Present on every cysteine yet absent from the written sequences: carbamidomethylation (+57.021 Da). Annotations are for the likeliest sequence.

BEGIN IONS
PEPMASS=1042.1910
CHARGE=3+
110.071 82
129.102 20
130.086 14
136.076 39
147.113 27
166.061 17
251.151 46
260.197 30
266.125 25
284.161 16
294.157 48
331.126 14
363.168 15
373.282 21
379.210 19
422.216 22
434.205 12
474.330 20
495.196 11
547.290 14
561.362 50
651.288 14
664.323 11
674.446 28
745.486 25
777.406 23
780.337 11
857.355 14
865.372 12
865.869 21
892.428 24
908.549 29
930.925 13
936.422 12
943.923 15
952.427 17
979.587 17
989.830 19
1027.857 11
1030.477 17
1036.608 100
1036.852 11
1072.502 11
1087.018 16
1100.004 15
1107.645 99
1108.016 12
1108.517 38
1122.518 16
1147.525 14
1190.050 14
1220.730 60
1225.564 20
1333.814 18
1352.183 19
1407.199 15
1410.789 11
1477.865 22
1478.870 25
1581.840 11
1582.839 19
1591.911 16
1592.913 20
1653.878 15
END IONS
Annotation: nothing assigned
ID: no confident match
Measured neutral mass: 3123.551 Da

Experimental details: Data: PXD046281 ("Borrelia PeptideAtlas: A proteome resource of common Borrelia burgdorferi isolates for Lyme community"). The origin of the sample is Borreliella burgdorferi. The sample: run type: fraction series; strain: B31-5A4; extract: total proteome, high pH reversed-phase fractionation; fraction: fraction 10.